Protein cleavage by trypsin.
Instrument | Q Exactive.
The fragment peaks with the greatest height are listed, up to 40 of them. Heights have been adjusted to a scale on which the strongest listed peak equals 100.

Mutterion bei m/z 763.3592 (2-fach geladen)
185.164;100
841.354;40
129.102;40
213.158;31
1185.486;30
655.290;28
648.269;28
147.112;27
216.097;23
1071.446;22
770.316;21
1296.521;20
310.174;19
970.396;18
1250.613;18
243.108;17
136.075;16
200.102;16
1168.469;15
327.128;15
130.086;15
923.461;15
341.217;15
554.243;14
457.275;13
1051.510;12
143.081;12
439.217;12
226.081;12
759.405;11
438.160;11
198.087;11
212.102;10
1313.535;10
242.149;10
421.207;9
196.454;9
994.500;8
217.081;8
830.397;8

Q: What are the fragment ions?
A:
  147.112 y1
  310.174 y2
  439.217 y3
  554.243 y4
  655.290 y5
  770.316 y6
  841.354 y7
  970.396 y8
  1071.446 y9
  1185.486 y10
  1313.535 y11
  213.158 b2
  341.217 b3
  129.102 y1-H2O
  130.086 y1-NH3
  421.207 y3-H2O
  1168.469 y10-NH3
  1296.521 y11-NH3
  648.269 y11-H2O++
  185.164 a2
  198.087 internal NT-H2O
  216.097 internal NT
  217.081 internal DT
  242.149 internal IQ
  243.108 internal QN
  136.075 Imm-Y

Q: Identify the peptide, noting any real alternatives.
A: VIQNTEADTDEYK
How sure: 90%
Lower-ranked matches: none close

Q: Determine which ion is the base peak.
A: It is a2 at m/z 185.164: the first 2 residues (VI), charge 1+, minus CO.